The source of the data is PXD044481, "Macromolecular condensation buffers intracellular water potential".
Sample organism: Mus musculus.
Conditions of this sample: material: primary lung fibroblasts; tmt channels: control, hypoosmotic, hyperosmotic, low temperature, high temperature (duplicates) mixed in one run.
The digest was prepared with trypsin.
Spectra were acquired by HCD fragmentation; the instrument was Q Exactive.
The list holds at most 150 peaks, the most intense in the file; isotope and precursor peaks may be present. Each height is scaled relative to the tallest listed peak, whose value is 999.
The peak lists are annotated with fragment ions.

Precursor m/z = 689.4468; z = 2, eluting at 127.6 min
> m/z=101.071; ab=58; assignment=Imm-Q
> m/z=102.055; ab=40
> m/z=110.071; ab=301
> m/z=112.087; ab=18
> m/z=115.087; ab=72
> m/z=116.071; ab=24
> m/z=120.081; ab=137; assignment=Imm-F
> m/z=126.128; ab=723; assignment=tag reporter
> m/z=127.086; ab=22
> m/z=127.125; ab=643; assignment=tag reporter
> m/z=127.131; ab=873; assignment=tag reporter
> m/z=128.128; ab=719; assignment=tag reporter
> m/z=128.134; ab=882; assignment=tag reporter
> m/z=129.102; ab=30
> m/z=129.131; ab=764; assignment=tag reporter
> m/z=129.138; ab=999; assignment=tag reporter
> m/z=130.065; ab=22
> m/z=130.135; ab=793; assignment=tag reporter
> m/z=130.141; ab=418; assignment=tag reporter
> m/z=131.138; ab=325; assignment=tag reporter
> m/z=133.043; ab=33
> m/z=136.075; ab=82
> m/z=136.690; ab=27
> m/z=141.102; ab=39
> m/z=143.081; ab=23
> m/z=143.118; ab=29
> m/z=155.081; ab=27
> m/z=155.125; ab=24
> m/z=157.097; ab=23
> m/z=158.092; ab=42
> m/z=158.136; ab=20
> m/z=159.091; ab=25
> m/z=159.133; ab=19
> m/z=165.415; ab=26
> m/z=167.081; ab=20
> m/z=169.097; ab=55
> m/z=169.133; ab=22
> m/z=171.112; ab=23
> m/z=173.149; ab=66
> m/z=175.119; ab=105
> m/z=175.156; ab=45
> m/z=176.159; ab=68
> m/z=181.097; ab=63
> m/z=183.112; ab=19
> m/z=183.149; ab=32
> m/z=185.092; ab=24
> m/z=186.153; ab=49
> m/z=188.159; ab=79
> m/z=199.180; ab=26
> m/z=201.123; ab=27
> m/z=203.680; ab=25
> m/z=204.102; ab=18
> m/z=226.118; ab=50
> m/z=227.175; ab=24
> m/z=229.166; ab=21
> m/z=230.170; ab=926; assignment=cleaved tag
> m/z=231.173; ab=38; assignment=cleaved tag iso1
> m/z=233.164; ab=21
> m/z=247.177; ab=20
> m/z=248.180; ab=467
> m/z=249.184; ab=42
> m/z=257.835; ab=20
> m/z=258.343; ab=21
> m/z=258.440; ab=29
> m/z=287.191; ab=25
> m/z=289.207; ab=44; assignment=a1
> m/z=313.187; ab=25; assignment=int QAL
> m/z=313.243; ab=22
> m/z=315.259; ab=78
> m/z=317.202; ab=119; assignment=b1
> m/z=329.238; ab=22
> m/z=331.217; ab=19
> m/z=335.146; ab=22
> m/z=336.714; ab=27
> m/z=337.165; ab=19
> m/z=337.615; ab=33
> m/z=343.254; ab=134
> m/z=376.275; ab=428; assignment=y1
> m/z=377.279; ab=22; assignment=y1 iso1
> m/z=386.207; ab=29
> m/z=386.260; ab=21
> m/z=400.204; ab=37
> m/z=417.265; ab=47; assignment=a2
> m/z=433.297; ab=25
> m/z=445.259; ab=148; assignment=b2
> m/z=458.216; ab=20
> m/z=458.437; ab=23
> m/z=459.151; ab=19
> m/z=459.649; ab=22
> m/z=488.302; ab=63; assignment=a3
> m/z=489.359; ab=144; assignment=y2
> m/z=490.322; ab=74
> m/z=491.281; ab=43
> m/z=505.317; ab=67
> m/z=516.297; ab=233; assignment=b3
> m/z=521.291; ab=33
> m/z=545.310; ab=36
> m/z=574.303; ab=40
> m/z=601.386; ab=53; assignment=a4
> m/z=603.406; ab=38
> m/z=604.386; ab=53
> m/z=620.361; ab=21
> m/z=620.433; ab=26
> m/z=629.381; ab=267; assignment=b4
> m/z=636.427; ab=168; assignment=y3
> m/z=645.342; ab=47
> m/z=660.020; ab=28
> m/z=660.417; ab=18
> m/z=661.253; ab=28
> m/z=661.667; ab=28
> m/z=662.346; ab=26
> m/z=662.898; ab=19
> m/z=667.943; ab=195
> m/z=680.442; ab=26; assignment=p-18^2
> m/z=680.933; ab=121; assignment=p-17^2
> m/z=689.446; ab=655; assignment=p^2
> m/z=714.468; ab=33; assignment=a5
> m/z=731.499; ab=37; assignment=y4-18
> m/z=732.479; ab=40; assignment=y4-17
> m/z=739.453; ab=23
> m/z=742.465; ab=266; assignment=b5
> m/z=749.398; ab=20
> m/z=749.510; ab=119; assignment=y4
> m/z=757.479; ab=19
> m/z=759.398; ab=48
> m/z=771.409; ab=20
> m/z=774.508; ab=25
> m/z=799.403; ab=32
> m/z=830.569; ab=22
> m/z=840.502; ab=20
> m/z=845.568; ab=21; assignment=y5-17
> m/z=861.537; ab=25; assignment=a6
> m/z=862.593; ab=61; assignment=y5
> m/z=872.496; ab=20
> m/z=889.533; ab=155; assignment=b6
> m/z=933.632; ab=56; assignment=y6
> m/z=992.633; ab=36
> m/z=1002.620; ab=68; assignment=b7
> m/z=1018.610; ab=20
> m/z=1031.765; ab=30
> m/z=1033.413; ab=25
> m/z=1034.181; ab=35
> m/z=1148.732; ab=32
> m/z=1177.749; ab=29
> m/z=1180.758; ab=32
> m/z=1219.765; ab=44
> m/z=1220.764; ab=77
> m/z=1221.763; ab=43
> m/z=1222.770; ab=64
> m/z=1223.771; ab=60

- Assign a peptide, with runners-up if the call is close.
  (tmt)-SQALLFIK(tmt)
Probability: 0.99

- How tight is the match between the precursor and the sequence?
  Expected m/z 689.4471; deviation -0.5 ppm.

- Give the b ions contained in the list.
  b1, b2, b3, b4, b5, b6 and b7.

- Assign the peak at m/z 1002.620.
  m/z: 1002.620 | Ion: b7 | Description: the first 7 residues (SQALLFI), charge 1+